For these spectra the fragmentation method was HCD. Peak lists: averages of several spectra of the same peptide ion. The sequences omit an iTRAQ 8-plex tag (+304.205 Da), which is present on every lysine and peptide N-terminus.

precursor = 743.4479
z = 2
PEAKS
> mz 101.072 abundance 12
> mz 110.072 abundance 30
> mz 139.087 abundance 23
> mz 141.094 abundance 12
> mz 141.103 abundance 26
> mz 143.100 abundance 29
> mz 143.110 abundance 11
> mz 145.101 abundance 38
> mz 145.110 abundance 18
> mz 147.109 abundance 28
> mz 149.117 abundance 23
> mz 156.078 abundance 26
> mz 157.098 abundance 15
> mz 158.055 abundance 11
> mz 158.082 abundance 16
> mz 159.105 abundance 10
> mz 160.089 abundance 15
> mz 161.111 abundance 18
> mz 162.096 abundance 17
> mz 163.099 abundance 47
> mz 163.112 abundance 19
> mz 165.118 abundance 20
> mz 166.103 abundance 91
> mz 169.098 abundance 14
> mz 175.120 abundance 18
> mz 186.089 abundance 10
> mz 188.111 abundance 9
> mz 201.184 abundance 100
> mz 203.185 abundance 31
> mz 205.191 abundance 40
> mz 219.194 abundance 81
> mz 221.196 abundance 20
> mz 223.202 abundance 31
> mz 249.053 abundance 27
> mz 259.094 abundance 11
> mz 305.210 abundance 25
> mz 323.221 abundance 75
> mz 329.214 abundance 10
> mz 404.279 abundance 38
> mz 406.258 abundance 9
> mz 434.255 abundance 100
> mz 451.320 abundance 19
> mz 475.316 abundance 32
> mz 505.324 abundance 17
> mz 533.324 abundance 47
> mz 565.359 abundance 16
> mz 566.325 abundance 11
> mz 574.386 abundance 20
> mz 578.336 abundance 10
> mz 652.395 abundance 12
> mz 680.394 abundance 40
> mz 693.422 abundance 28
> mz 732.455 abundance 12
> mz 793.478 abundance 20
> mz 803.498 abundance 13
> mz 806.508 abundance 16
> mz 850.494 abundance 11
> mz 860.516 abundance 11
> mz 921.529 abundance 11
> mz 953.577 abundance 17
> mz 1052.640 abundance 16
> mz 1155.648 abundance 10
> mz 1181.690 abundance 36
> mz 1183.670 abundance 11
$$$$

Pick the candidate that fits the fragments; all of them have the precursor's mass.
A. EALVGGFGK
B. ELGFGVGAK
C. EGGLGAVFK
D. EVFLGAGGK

Candidate D: EVFLGAGGK.

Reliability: 99%
Peaks accounted for: b1 (434.255) | b2 (533.324) | b3 (680.394) | y5 (693.422) | tag ion (305.210) | b4 (793.478) | y1 (451.320) | a2 (505.324) | y7 (953.577) | y6 (806.508) | y3 (565.359) | y8 (1052.640) | a3 (652.395) | b6 (921.529) | b5 (850.494) | GAG internal (186.089) | a1 (406.258)